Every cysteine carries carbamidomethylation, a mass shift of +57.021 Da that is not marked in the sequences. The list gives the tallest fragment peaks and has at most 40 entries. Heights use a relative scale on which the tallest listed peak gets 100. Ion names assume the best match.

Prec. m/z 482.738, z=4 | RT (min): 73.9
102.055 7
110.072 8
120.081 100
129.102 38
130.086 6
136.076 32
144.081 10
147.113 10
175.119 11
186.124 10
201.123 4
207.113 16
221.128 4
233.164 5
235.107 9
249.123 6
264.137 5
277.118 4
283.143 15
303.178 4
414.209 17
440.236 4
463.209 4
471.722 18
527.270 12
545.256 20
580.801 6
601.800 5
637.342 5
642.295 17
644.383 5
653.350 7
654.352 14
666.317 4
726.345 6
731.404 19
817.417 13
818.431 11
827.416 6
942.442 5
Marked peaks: 175.119 = y1 +R, 303.178 = y2 +Q, 440.236 = y3 +H, 527.270 = y4 +S, 264.137 = y4 2+, 642.295 = y5 +D, 827.416 = y7 +GK, 414.209 = y7 2+, 942.442 = y8 +D, 471.722 = y8 2+, 545.256 = y9 2+ +F, 601.800 = y10 2+ +I, 666.317 = y11 2+ +E, 186.124 = b2 +GK, 726.345 = b6, 463.209 = y8-NH3 2+, 221.128 = int. TF-CO, 249.123 = int. TF, 277.118 = int. FE, 102.055 = imm(E), 110.072 = imm(H), 120.081 = imm(F), 136.076 = imm(Y)
Candidate sequences:
  GKYTFEIFDGKDSHQR - 0.99
Modifications: none
Theoretical neutral mass: 1926.9224 Da
Backbone bonds with an ion: 11 of 15
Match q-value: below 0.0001
Protein match: Myomesin 2 (Myom2, Q14BI5)
Position in protein: 1299-1314
Taxon: Mus musculus
Neutral mass: 1926.923 Da
Residues whose order the peaks leave open: G1-K2, Y3-F5, G10-K11

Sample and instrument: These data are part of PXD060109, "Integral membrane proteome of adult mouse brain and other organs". This one is from Mus musculus. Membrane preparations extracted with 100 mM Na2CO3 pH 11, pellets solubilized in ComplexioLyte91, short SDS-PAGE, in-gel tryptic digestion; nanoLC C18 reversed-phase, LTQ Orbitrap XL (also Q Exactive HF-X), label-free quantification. Experimental condition: genotype: wild type; material: skeletal muscle; extract: integral membrane fraction (carbonate-extracted); time: adult. Digestion enzyme: trypsin.